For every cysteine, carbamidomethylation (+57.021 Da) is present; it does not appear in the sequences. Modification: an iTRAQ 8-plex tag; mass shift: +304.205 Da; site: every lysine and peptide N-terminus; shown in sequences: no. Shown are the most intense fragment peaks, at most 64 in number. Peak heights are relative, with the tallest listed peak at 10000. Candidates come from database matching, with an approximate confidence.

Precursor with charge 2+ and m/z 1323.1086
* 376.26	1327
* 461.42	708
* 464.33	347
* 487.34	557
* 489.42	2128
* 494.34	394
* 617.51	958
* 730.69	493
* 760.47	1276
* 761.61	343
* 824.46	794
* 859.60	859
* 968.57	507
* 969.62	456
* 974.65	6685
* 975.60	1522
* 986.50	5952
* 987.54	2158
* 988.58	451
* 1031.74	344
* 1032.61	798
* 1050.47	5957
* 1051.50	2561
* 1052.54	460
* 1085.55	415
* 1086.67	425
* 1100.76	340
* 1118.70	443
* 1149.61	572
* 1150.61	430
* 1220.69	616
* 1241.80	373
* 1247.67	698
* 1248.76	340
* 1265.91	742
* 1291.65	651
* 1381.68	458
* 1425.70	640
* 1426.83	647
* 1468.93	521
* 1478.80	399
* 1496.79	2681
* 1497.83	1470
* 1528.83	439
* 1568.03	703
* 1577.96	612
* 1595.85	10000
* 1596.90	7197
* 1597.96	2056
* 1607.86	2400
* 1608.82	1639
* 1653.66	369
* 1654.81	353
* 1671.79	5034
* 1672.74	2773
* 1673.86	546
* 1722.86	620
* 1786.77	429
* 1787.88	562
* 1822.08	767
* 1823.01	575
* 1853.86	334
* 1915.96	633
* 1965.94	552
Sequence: ALQLEDGSFCAVPEGSENDM[+15.9949]R
Confidence: almost certain
Formula: C102[13C]7H173N30[15N]O41S2
Monoisotopic mass: 2644.2052 Da
Mass error: -1.0 ppm
Cleavages seen: 13 of 20
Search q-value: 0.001
Source protein: Geranylgeranyl transferase type-1 subunit beta (Pggt1b, P53610)
Position in protein: 153-173
Matched peaks: 824.46 y_7 | 1050.47 y_9 | 1149.61 y_10 | 1220.69 y_11 | 1671.79 y_15 | 1786.77 y_16 | 1915.96 y_17 | 376.26 b_1 | 489.42 b_2 | 617.51 b_3 | 730.69 b_4 | 859.60 b_5 | 974.65 b_6 | 1031.74 b_7 | 1118.70 b_8 | 1425.70 b_10 | 1496.79 b_11 | 1595.85 b_12 | 1822.08 b_14 | 1965.94 b_16 | 1032.61 y_9-H2O | 1653.66 y_15-H2O | 1100.76 b_8-H2O | 1247.67 b_9-H2O | 1478.80 b_11-H2O | 1577.96 b_12-H2O | 461.42 a_2 | 975.60 b_6 13C | 1051.50 y_9 13C | 1150.61 y_10 13C | 1426.83 b_10 13C | 1497.83 b_11 13C | 1596.90 b_12 13C | 1672.74 y_15 13C | 1787.88 y_16 13C | 1823.01 b_14 13C

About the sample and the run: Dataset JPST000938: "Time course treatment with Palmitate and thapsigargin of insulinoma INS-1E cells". Taxonomy: Rattus rattus. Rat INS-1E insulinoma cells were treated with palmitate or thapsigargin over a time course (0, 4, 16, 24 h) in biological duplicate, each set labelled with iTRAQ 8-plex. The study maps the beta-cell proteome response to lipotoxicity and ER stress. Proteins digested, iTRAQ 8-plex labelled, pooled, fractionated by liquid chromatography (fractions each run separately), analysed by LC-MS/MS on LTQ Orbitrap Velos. Experimental condition: material: INS-1E insulinoma cells; strain: INS-1E. For digestion, trypsin was used. Tandem mass spectra were obtained on LTQ Orbitrap Velos by means of CID fragmentation. MS2 resolution: low (0.5 m/z tolerance).